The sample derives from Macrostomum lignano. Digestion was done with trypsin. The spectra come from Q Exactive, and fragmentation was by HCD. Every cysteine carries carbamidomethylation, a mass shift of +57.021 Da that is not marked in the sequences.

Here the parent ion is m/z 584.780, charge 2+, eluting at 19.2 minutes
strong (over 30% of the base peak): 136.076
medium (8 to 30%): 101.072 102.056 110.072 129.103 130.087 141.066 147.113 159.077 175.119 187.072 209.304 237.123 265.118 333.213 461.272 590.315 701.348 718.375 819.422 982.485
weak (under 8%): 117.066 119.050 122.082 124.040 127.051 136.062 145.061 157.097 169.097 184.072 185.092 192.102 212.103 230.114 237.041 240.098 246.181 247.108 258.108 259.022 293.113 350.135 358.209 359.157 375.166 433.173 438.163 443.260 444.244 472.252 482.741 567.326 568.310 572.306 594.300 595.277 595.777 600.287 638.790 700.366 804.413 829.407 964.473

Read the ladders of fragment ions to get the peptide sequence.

With a charge of 2+, the precursor at m/z 584.780 amounts to 1167.545 Da as a neutral molecule.

y series, read from the C-terminus, starting from water plus a proton (19.018):
y1 147.113: +128.095 = K
y2 246.181: +99.068 = V
y3 333.213: +87.032 = S
y4 461.272: +128.059 = Q
y5 590.315: +129.043 = E
y6 718.375: +128.060 = Q
y7 819.422: +101.047 = T
y8 982.485: +163.063 = Y
MH+ - last y ion: 186.07 = a gap that may be W, or A + D, or E + G (this step gives no order)

Starting from a proton (1.007), the b series reads from the N-terminus:
b ion 187.072: +186.065 = a gap that may be W, or A + D, or E + G (this step gives no order)
b ion 350.135: +163.063 = Y

Combined: <gap 186.065>YTQEQSVK. These steps give only the mass of each gap.

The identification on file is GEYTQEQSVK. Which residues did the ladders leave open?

186.065 Da is GE, whose residues add up to 186.064.
The whole peptide comes to 1167.541 Da, against 1167.545 measured.

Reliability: 0.99
Fragment matches: y1 at 147.113 | y2 at 246.181 | y3 at 333.213 | y4 at 461.272 | y5 at 590.315 | y6 at 718.375 | y7 at 819.422 | y8 at 982.485 | b2 at 187.072 | b3 at 350.135 | y1-18 at 129.103 | y1-17 at 130.087 | y4-18 at 443.260 | y4-17 at 444.244 | y5-18 at 572.306 | y6-18 at 700.366 | y6-17 at 701.348 | y8-18 at 964.473 | y8-18^2 at 482.741 | b4-18 at 433.173 | a2 at 159.077 | internal TQ-18 at 212.103 | internal TQ at 230.114 | internal YT-28 at 237.123 | internal QE-18 at 240.098 | internal YT-18 at 247.108 | internal QE at 258.108 | internal YT at 265.118 | internal EY at 293.113 | internal TQE at 359.157 | Imm-Q at 101.072 | Imm-E at 102.056 | Imm-Y at 136.076